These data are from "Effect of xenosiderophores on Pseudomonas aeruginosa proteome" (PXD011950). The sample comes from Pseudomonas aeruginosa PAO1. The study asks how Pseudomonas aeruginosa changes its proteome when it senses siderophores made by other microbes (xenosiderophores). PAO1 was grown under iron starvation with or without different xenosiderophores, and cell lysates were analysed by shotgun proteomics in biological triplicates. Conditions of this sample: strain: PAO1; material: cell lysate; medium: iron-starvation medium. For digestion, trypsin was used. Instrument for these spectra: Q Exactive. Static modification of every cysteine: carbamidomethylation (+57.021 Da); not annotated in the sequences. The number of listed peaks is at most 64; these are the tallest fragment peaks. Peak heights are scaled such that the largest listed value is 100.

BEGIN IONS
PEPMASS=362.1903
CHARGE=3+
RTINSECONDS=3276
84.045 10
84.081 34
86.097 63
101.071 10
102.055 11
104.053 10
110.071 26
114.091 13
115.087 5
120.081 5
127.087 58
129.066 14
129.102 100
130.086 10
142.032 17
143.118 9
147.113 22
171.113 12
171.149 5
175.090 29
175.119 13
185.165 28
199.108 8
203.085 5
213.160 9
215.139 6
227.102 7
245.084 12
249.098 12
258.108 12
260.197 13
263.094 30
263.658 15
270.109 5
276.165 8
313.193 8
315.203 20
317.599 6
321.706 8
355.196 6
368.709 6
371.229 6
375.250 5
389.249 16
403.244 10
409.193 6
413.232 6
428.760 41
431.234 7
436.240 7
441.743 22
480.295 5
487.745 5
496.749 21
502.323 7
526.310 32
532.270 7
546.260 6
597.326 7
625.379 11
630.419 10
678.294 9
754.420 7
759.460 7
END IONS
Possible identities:
  AMGAEVHITR, 99%
Molecular formula: C45H77N15O14S | Explained intensity: 32% | Bonds covered: 8 of 9 | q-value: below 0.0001 | Protein's organism: Pseudomonas aeruginosa
Peak identities:
175.12  y1
276.17  y2
389.25  y3
526.31  y4
263.66  y4^2
625.38  y5
313.19  y5^2
754.42  y6
413.23  y7^2
441.74  y8^2
203.09  b2
368.71  y6-H2O^2
175.09  a2
258.11  int(GAE)
84.05  Imm-E-H2O
86.10  Imm-L/I
102.06  Imm-E
104.05  Imm-M
110.07  Imm-H